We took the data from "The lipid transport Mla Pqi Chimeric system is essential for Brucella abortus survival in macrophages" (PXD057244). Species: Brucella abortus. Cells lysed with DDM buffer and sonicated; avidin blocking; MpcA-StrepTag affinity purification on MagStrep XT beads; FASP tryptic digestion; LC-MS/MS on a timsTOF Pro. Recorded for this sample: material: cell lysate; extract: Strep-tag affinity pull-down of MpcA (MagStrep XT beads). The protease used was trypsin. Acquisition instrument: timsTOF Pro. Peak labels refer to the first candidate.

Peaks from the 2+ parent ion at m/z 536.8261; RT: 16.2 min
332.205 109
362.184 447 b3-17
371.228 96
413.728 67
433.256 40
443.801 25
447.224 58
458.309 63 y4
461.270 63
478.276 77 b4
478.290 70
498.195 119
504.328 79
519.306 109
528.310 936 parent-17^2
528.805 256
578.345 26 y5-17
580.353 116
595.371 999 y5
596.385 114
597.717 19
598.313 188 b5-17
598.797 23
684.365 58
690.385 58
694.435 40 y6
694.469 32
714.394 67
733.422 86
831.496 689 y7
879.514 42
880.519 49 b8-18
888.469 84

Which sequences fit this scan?
QLHVHVIAR
Reliability: 0.99
Alternative assignments: n/a

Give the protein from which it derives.
HIT domain-containing protein (BruAb1_0035, Q57FX9), residues 90 to 98.